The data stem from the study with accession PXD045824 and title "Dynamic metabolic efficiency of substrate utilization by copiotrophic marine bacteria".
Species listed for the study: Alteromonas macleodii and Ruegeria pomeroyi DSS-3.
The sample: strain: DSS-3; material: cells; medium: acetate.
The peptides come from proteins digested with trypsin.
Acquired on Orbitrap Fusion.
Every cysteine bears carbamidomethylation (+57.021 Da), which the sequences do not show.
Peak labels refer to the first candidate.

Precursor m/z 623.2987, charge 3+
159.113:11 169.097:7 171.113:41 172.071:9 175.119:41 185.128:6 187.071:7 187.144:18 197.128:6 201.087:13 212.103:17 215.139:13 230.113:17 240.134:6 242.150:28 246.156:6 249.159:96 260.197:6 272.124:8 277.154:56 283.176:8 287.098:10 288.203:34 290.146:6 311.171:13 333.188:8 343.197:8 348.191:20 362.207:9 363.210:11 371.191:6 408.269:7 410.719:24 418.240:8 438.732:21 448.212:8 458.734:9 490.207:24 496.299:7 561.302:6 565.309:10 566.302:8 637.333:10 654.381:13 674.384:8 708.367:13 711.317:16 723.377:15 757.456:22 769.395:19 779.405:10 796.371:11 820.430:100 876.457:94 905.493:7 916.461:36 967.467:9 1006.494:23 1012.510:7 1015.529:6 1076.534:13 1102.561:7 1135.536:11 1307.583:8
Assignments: 820.430 is y7+, 249.159 is a2+, 277.154 is b2+, 175.119 is y1+, 410.719 is y7++, 1006.494 is y9+, 348.191 is b3+, 711.317 is y13++, 723.377 is y6+, 1135.536 is y10+, 796.371 is y15++, 287.098 is int. NGD, 565.309 is y4+, 1307.583 is y12+, 418.240 is y3+, 290.146 is y2+, 561.302 is b5+
Candidate: YLAVNGDEGEPGTFKDR
ID confidence: 99%
Alternatives: none
Molecular formula: C81H122N22O29 | Matched intensity: 41% | Cleavages seen: 12 of 16 | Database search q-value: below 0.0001 | Observed mass: 1866.874 Da
Probable co-eluting peptide: VAAEPAAAYDLR, charge 2, m/z 623.83; its peaks: 171.113 is b2+, 242.150 is b3+, 288.203 is y2+, 371.191 is b4+, 637.333 is y5+, 708.367 is y6+, 779.405 is y7+, 876.457 is y8+, 1076.534 is y10+